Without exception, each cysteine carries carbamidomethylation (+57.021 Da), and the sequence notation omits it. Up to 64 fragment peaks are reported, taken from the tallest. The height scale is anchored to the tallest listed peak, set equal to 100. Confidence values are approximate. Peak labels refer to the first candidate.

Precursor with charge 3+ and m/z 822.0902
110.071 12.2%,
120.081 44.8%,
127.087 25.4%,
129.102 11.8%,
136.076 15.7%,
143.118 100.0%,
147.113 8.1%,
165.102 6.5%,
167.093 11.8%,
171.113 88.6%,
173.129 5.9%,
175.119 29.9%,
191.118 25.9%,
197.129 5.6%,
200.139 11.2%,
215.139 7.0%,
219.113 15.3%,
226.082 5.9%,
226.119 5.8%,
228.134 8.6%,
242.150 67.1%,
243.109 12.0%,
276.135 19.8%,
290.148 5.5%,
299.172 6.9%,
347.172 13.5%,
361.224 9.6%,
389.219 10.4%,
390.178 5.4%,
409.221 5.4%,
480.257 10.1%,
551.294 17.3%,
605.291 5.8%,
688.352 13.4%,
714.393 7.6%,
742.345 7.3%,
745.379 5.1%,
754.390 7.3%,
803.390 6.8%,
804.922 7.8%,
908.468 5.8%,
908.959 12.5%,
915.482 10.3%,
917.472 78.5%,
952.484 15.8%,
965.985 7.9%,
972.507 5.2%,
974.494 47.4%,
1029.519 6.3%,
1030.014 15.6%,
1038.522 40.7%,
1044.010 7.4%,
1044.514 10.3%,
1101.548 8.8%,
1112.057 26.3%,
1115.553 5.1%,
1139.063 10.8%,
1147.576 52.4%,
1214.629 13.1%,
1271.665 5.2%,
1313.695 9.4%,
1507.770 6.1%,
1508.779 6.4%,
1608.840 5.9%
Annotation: 915.482 [y8], 1029.519 [y9 +N], 1507.770 [y13], 754.390 [y13++], 1608.840 [y14 +T], 804.922 [y14++], 917.472 [y16++ +PQ], 974.494 [y17++ +N], 1038.522 [y18++ +Q], 1112.057 [y19++ +F], 1147.576 [y20++ +A], 171.113 [b2 +AV], 242.150 [b3 +A], 389.219 [b4 +F], 908.468 [y16-H2O++], 908.959 [y16-NH3++], 965.985 [y17-NH3++], 1030.014 [y18-NH3++], 1139.063 [y20-NH3++], 143.118 [a2], 361.224 [a4], 191.118 [int. AF-CO], 200.139 [int. NL-CO], 219.113 [int. AF], 226.119 [int. PQ], 228.134 [int. NL], 243.109 [int. QN], 276.135 [int. FQ], 347.172 [int. AFQ], 390.178 [int. FQN], 110.071 [immonium H], 120.081 [immonium F], 136.076 [immonium Y], 1508.779 [y13 iso1]
Plausible peptides: {"AVAFQNPQTHVIENLHAAAYRN": "90%"}
Calculated mass: 2463.2407 Da; Precursor mass error: +3.3 ppm; Explained intensity: 74%; Source protein: Cytochrome b-c1 complex subunit 2, mitochondrial (UQCRC2, P22695); Location: 163-184; Organism: Homo sapiens; Neutral mass: 2463.249 Da

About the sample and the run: The sample was obtained from Homo sapiens. Sample details: clinical group: histologically normal; time: adult; material: liver; extract: SDS-PAGE gel protein fractionation; method: gel fractionation, LTQ Orbitrap Elite; fraction: 12. Method used for fragmentation: HCD.